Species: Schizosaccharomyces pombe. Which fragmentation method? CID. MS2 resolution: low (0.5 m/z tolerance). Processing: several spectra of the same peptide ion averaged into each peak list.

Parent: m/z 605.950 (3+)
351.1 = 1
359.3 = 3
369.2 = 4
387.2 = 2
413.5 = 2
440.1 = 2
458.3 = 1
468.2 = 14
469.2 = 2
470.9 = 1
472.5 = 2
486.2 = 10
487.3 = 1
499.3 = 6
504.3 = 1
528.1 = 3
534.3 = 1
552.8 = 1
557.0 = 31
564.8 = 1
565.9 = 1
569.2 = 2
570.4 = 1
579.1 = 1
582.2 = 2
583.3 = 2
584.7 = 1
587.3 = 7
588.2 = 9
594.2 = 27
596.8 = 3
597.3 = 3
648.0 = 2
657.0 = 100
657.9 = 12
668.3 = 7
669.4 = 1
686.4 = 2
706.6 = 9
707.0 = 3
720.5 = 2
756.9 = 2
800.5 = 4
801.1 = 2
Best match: ESSTVTVDGDSHELPSR
Estimated confidence: near certain
Competing matches: nothing close
Mods: none | Monoisotopic mass: 1814.8282 Da | Intensity explained: 58% | From protein: Chromatin modification-related protein eaf3 (alp13, O13953) | Position in protein: 107-123 | Protein's organism: Schizosaccharomyces pombe | Residues whose order the peaks leave open: E1-S2, S3-T4, T6-V7, D8-L14, P15-R17
Fragment ions:
* 359.3 = y3
* 486.2 = b5-H2O
* 487.3 = b5-H2O isotope
* 557.0 = y10++
* 587.3 = b6-H2O
* 597.3 = y11-H2O++
* 657.0 = y12++
* 686.4 = b7-H2O
* 706.6 = y13++
* 800.5 = y15++